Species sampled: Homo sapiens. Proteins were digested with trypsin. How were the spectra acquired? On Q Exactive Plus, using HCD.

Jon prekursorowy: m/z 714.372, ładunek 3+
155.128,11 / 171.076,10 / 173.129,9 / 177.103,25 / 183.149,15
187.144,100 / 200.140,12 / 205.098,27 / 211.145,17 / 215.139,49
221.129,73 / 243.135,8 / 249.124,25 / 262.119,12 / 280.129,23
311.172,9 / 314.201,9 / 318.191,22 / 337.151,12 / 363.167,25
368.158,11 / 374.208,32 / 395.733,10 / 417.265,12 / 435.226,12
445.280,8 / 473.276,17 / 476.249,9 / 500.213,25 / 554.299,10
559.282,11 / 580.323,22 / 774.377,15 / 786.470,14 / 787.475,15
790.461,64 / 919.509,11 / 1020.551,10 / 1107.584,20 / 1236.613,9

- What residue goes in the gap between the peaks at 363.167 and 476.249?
  The two peaks differ by 113.082; this matches leucine or isoleucine (L/I), residue mass 113.084.

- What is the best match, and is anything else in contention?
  {"TFNLTAGSLESTEPIYVYK[+8.0142]": 0.99}

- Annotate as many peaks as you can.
  y1+ (155.128), internal-PI-CO (183.149), internal-LT-CO (187.144), internal-PI (211.145), internal-LT (215.139), a2+ (221.129), internal-LE (243.135), b2+ (249.124), internal-FN (262.119), y2+ (318.191), b3+ (363.167), internal-PIY (374.208), y6++ (395.733), y3+ (417.265), internal-PIYV (473.276), b4+ (476.249), y9++ (554.299), b5-H2O+ (559.282), y4+ (580.323), b8-H2O+ (774.377), y6+ (790.461), y7+ (919.509), y8+ (1020.551), y9+ (1107.584), y10+ (1236.613)

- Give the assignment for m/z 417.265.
  The peak at m/z 417.265 is the ion y3+, which here means the last 3 residues (VYK), charge 1+.

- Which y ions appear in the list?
  y1, y2, y3, y4, y6, y7, y8, y9 and y10.

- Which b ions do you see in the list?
  b2, b3 and b4.

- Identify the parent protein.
  Pyridoxal-dependent decarboxylase domain-containing protein 1 (PDXDC1, Q6P996), residues 662 to 680.